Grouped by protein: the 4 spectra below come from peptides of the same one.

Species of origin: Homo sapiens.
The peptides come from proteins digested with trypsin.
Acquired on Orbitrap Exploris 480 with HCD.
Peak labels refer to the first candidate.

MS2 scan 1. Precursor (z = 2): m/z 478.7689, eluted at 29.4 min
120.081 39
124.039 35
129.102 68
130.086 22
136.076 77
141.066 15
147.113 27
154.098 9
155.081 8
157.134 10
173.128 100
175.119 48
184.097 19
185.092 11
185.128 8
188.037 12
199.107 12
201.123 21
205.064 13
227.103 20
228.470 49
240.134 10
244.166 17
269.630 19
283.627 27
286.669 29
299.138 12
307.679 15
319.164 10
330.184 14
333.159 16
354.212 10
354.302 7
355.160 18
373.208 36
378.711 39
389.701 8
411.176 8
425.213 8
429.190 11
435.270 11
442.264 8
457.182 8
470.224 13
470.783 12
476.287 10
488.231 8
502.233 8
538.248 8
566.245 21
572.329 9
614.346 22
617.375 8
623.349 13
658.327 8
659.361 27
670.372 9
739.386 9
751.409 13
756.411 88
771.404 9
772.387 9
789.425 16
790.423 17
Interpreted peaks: y1 +R (175.119), y3 +FI (435.270), y4 +H (572.329), y4(2+) (286.669), y5 +S (659.361), y5(2+) (330.184), y6 +P (756.411), y6(2+) (378.711), b2 +TV (201.123), y6-17 (739.386), a2 (173.128), imm. F (120.081)
ID: TVPSHFIR
Assignment confidence: 98%
Likely co-fragmented peptide: HYQHVLAVDPEK/3 at m/z 479.25, with y1 (147.113), y3 (373.208), b3 (429.190), y4 (488.231), b4 (566.245)

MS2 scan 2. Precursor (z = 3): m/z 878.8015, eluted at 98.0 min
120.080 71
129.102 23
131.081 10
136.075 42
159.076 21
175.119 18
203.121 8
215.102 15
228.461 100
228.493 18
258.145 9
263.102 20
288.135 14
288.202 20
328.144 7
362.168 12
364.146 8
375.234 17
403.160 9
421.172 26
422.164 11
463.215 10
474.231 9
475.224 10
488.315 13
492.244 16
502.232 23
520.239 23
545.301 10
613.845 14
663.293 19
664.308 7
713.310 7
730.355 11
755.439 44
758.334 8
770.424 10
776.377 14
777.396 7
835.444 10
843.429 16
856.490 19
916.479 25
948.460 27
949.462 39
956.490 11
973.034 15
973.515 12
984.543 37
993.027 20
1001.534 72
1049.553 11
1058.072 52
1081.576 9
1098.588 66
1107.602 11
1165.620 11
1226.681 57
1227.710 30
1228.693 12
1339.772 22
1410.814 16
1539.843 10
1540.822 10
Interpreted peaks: y1 +R (175.119), y2 +L (288.202), y4 +QE (545.301), y6 +PI (755.439), y7 +T (856.490), y9 +GA (984.543), y10 +N (1098.588), y11 +K (1226.681), y11(2+) (613.845), y12 +I (1339.772), y13 +A (1410.814), y14 +E (1539.843), y14(2+) (770.424), y16(2+) +YE (916.479), y17(2+) +L (973.034), y18(2+) +G (1001.534), y19(2+) +I (1058.072), y20(2+) +V (1107.602), b2 +GT (159.076), b4 +FD (421.172), b5 +V (520.239), y18-17(2+) (993.027), y19-17(2+) (1049.553), b3-18 (288.135), b4-18 (403.160), b5-18 (502.232), a2 (131.081), a5 (492.244), DV internal (215.102), FD internal (263.102), FDV internal (362.168), TFDV internal (463.215), imm. F (120.080), imm. Y (136.075)
ID: GTFDVIGLYEEAIKNGATPIQELR
Assignment confidence: 99%

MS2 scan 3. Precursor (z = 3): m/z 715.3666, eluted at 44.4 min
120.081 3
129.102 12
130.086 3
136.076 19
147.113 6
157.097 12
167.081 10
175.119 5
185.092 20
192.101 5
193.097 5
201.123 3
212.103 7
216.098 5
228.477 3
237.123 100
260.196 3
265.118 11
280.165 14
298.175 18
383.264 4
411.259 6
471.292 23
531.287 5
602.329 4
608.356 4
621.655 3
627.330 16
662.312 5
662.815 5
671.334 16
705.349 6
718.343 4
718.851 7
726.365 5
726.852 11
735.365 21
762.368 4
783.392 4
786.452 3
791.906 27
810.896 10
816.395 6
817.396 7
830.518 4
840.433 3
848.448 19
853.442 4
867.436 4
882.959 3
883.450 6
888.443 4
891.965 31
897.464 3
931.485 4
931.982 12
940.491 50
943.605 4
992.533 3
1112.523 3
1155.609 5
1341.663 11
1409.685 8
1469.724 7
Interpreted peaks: y1 +K (147.113), y2 +I (260.196), y4 +PN (471.292), y5 +H (608.356), y8 +NNR (992.533), y9 +Y (1155.609), y11 +GE (1341.663), y11(2+) (671.334), y12 +Q (1469.724), y12(2+) (735.365), y13(2+) +L (791.906), y14(2+) +L (848.448), y15(2+) +S (891.965), y16(2+) +P (940.491), y16(3+) (627.330), b2 +TY (265.118), y1-18 (129.102), y1-17 (130.086), y12-18(2+) (726.365), y12-17(2+) (726.852), y13-17(2+) (783.392), y15-18(2+) (882.959), y15-17(2+) (883.450), y16-18(2+) (931.485), y16-17(2+) (931.982), a2 (237.123), PS-28 internal (157.097), PS-18 internal (167.081), PS internal (185.092), SL internal (201.123), PN internal (212.103), PSL-18 internal (280.165), PSL internal (298.175), PSLL internal (411.259), imm. Y (136.076)
ID: TYPSLLQGEYNNRHPNIK
Assignment confidence: 99%

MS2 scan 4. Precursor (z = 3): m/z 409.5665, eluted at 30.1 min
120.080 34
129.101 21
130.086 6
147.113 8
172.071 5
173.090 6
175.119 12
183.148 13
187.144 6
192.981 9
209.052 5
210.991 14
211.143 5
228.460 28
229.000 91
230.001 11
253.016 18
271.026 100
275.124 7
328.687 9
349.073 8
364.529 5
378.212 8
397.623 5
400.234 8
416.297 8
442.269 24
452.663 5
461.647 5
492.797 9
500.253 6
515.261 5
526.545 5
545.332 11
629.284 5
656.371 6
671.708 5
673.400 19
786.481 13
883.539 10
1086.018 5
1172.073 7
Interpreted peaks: y1 +K (147.113), y3 +LR (416.297), y4 +E (545.332), y5 +Q (673.400), y6 +I (786.481), y7 +P (883.539), y7(2+) (442.269), y8(2+) +T (492.797), b2 +NG (172.071), y1-18 (129.101), y1-17 (130.086), y5-17 (656.371), y5-17(2+) (328.687)
ID: NGATPIQELRK
Assignment confidence: 99%

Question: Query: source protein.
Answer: Cytoskeleton-associated protein 2-like (CKAP2L, Q8IYA6).

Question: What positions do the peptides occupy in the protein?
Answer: TVPSHFIR (277-284), TYPSLLQGEYNNRHPNIK (335-352), GTFDVIGLYEEAIKNGATPIQELR (569-592), NGATPIQELRK (583-593).

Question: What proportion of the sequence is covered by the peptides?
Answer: 51 of 745 amino acid residues (7%).